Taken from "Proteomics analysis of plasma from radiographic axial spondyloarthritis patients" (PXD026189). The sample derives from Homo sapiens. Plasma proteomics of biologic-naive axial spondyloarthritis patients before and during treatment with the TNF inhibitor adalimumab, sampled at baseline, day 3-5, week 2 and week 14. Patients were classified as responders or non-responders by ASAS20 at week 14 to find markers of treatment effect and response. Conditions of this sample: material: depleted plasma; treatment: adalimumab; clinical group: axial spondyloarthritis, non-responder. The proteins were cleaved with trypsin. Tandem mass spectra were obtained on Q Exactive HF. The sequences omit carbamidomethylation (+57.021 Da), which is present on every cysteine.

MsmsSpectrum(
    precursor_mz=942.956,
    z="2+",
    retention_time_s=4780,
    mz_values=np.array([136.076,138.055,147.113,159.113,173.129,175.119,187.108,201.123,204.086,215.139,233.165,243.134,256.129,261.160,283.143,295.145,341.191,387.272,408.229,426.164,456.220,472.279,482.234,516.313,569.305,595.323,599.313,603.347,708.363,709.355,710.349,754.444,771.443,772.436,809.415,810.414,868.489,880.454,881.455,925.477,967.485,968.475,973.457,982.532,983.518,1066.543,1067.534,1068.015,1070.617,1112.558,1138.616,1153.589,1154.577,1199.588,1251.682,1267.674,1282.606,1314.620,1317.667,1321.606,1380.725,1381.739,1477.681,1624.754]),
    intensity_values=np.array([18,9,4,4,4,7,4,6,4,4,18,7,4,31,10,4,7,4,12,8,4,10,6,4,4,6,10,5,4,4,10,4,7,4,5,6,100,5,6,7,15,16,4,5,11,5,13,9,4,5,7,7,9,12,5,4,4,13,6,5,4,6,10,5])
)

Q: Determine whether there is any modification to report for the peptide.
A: Yes, the peptide has deamidation on N8.

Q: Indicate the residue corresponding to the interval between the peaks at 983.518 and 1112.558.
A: The step is 129.040; glutamate (E) has residue mass 129.043 and matches it.

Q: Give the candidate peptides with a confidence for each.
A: IFFYDSEN[+0.9840]PPASEVLR [98%]

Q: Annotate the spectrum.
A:
136.076  imm Y
175.119  y1
233.165  a2
256.129  internal-PAS
261.160  b2
295.145  internal-FF
387.272  y3
408.229  b3
426.164  internal-FYD
516.313  y4
603.347  y5
771.443  y7
868.489  y8
983.518  y9
1112.558  y10
1199.588  y11
1314.620  y12
1477.681  y13
1624.754  y14

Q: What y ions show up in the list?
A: y1, y3, y4, y5, y7, y8, y9, y10, y11, y12, y13 and y14.

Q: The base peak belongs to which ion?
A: Ion: y8. m/z: 868.489. Corresponds to the last 8 residues (PPASEVLR), charge 1+.

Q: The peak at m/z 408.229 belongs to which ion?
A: The signal at m/z 408.229 is annotated b3: the first 3 residues (IFF), charge 1+.